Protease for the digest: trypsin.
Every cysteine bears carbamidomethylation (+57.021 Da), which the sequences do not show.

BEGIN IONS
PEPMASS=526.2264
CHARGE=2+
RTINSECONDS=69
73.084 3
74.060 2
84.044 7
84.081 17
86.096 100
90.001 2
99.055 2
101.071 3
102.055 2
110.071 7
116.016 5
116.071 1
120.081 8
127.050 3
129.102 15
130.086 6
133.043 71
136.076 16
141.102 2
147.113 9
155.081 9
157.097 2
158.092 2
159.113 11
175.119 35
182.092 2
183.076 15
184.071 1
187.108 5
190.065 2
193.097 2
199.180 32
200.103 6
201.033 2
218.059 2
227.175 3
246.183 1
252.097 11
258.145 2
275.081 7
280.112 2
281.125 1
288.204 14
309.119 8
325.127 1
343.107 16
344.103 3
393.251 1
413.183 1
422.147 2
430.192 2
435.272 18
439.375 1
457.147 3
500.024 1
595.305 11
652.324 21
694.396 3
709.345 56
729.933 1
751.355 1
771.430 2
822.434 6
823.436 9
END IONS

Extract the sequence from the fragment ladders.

The precursor sits at m/z 526.2264 with charge 2+, so the neutral mass is 1050.438 Da.

The y ions, taken from the C-terminus, build up from water plus a proton (19.018):
y1 175.119: +156.101 = R
y2 288.204: +113.085 = L/I
y3 435.272: +147.068 = F
y4 595.305: +160.033 = C(+57.02)
y5 652.324: +57.019 = G
y6 709.345: +57.021 = G
The gap from the last y ion to the whole peptide (MH+) is 342.10, which corresponds to an unread stretch

b series (read from the N-terminus; start 1.007, a proton):
b 183.076: +182.069 = an unread stretch
b 343.107: +160.031 = C(+57.02)
b 457.147: +114.040 = maybe N, or G + G

Reading, N- to C-terminus: [gap 182.069]CGGCFLR (unresolved stretches are given as masses). I and L are not distinguished.

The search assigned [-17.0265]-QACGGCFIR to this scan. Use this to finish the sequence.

- [-17.0265]-QA: calculated 182.069, observed 182.069
Whole peptide: calculated 1050.438 Da, measured 1050.438.

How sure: 99%
Interpreted peaks: a1+ 84.044, imm L/I 86.096, imm Q 101.071, imm F 120.081, imm C(cam) 133.043, a2+ 155.081, y1-NH3+ 158.092, y1+ 175.119, b2+ 183.076, CG-CO internal 190.065, CG internal 218.059, CGG internal 275.081, y2+ 288.204, b3+ 343.107, GGCF internal 422.147, y3+ 435.272, b5+ 457.147, y4+ 595.305, y5+ 652.324, y6+ 709.345